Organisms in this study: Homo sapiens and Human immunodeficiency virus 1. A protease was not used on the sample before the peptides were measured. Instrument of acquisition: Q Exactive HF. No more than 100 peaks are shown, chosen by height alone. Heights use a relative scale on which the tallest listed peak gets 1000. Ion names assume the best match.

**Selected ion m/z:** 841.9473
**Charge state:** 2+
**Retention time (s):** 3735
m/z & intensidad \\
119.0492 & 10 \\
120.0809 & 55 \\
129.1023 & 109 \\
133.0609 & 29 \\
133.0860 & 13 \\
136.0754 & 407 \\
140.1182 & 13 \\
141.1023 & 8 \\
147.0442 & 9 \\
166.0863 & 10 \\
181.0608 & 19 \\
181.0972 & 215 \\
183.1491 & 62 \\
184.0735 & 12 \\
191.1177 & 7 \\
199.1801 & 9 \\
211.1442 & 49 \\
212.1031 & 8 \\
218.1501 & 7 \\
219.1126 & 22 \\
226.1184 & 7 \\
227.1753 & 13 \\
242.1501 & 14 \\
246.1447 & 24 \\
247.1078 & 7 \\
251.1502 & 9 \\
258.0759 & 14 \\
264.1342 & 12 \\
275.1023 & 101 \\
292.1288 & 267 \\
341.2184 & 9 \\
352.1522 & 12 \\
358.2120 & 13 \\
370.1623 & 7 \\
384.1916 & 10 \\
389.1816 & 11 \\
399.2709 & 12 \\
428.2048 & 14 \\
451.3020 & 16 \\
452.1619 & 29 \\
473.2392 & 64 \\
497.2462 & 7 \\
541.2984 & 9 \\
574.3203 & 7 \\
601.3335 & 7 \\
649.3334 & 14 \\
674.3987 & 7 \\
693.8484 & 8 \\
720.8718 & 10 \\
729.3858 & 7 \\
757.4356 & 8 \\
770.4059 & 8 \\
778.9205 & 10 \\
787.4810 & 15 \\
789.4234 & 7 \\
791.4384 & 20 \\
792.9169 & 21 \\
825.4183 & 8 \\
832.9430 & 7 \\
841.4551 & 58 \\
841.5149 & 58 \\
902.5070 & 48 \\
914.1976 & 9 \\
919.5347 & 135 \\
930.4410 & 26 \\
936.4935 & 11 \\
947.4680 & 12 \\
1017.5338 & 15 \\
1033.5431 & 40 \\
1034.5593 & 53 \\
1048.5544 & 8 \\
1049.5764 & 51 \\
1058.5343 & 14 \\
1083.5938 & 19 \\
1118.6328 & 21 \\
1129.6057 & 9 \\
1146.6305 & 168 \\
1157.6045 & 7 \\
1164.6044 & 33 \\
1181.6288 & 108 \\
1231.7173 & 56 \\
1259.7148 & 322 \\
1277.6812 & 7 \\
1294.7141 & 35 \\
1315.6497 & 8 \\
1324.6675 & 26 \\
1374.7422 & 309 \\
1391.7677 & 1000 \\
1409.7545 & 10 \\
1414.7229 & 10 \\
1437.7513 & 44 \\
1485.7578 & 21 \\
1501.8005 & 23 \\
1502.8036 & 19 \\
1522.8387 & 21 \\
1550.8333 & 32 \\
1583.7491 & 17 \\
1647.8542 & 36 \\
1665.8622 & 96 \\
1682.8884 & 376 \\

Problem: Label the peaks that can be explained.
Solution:
120.08 → Imm-F
133.06 → y1
136.08 → Imm-Y
183.15 → int PL-CO
199.18 → int II-CO
211.14 → int PL
226.12 → int QP
227.18 → int II
246.14 → y2
264.13 → a2
275.10 → b2-NH3
292.13 → b2
341.22 → y3-H2O
358.21 → int PLF
389.18 → b3
473.24 → int PLFD
601.33 → int PLFDK
649.33 → b5
757.44 → int PLFDKR
791.44 → y6
832.94 → precursor-H2O^2
902.51 → y7-NH3
919.53 → y7
1017.53 → y8-NH3
1034.56 → y8
1048.55 → b8
1164.60 → y9-NH3
1181.63 → y9
1277.68 → y10-NH3
1294.71 → y10
1324.67 → b10
1374.74 → y11-NH3
1391.77 → y11
1409.75 → a11
1437.75 → b11
1522.84 → a12
1550.83 → b12
1682.89 → precursor

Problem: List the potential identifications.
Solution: YQPLFDKRFEIIN [firm, 99%]

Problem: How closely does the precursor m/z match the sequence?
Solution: Computed m/z 841.9487, giving -1.6 ppm error.

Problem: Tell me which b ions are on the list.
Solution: b2, b3, b5, b8, b10, b11 and b12.